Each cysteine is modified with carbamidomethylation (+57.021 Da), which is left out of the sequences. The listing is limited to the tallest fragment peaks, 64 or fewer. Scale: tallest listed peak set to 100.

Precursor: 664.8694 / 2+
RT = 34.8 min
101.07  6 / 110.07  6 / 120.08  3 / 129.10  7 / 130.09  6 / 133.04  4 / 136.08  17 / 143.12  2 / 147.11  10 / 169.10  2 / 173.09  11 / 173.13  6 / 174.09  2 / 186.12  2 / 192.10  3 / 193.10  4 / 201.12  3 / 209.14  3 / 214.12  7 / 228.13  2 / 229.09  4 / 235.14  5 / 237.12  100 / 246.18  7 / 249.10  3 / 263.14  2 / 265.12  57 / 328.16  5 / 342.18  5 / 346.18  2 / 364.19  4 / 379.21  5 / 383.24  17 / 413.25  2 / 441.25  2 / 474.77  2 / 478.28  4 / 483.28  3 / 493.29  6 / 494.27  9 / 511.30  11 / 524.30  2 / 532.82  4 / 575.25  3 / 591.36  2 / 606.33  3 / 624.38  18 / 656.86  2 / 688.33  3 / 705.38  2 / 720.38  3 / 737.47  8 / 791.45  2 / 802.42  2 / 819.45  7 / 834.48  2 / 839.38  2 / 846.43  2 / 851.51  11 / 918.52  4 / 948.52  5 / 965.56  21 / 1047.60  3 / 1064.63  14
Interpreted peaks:
y1 +K: 147.11
y2 +V: 246.18
y3 +H: 383.24
y4 +Q: 511.30
y5 +I: 624.38
y6 +L: 737.47
y7 +N: 851.51
y8 +N: 965.56
y8²⁺: 483.28
y9 +V: 1064.63
y9²⁺: 532.82
b2 +TY: 265.12
b3 +V: 364.19
y1-H2O: 129.10
y1-NH3: 130.09
y4-H2O: 493.29
y4-NH3: 494.27
y7-NH3: 834.48
y8-NH3: 948.52
y8-NH3²⁺: 474.77
y9-NH3: 1047.60
y9-NH3²⁺: 524.30
b3-H2O: 346.18
b5-NH3: 575.25
b6-NH3: 688.33
a2: 237.12
VN-CO internal: 186.12
VN internal: 214.12
NL internal: 228.13
NN internal: 229.09
YV-CO internal: 235.14
YV internal: 263.14
VNN internal: 328.16
NNL internal: 342.18
IQH internal: 379.21
VNNL internal: 441.25
immonium Q: 101.07
immonium H: 110.07
immonium Y: 136.08
First choice: TYVNNLIQHVK (prob. 0.99)
Theoretical neutral mass: 1327.7248 Da; Matched intensity: 83%; Backbone bonds with an ion: 9 of 10; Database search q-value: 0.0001; Order not fixed by the main ion series: T1-Y2

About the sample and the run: Experimental condition: organism: Arabidopsis thaliana; strain: Columbia; material: submerged culture medium; genotype: wild type; medium: B5 liquid medium with 1% sucrose; extract: Lys-C/trypsin digest. Peptides were generated by digestion with trypsin. The mass spectrometer used was Q Exactive, with HCD as the fragmentation method.